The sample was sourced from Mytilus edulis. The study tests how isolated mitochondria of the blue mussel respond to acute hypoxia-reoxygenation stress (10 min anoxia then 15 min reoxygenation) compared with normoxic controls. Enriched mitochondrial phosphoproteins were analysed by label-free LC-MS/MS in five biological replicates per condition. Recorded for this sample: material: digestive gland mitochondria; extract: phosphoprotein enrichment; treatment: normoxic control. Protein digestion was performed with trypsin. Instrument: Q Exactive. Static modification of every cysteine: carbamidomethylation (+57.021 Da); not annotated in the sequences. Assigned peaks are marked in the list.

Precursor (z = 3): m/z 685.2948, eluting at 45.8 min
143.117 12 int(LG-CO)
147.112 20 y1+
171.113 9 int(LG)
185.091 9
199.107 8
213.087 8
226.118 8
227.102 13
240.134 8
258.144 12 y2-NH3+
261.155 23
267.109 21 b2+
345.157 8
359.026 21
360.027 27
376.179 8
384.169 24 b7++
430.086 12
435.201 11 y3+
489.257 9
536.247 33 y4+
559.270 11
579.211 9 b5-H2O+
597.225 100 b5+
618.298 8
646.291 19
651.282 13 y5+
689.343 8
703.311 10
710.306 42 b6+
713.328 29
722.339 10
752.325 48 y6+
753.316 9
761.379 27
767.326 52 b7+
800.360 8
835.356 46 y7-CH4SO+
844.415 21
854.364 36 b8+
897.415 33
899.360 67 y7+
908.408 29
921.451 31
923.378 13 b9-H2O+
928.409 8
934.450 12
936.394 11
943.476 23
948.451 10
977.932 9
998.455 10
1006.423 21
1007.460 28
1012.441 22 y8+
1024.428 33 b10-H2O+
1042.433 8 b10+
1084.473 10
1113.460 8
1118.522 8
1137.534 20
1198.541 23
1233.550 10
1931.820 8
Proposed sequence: HEDTNLGSSTIM(+15.99)TDTCQK (0.99)
Modified residues: oxidation on M12
Formula: C80H132N24O35S2
Monoisotopic mass: 2052.8728 Da
Precursor mass error: -5.0 ppm
Backbone bonds with an ion: 12 of 17
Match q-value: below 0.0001
Order not shown by the fragments: H1-E2, D3-N5, S9-T10, C16-Q17